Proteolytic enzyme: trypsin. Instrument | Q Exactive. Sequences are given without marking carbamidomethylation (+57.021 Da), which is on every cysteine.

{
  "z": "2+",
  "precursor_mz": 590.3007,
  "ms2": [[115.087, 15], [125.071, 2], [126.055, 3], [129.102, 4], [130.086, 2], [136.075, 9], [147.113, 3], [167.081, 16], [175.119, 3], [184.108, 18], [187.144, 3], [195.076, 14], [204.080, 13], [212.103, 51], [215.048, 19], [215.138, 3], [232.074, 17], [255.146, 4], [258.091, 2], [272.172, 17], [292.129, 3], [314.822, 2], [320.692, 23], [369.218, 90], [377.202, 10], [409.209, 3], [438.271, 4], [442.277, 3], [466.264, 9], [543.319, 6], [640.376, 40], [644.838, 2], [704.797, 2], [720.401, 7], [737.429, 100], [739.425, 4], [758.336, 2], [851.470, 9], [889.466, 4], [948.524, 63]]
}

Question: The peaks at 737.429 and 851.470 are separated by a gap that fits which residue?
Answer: Gap: 114.041 | Match: asparagine (N) | Residue mass: 114.043

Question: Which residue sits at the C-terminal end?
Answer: The residue is arginine (R).

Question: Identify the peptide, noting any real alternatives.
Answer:
- ACPNPPTGIPR [99%]

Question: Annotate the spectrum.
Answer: 175.119 (y1 +R); 272.172 (y2 +P); 442.277 (y4 +GI); 543.319 (y5 +T); 640.376 (y6 +P); 320.692 (y6^2+); 737.429 (y7 +P); 369.218 (y7^2+); 851.470 (y8 +N); 948.524 (y9 +P); 232.074 (b2 +AC); 255.146 (y2-NH3); 720.401 (y7-NH3); 204.080 (a2); 184.108 (int PN-CO); 212.103 (int PN); 258.091 (int CP); 466.264 (int PPTGI)

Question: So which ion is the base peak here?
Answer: Identity of m/z 737.429: y7 - the last 7 residues (PPTGIPR), charge 1+.

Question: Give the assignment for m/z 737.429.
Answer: Ion: y7. m/z: 737.429. Corresponds to the last 7 residues (PPTGIPR), charge 1+.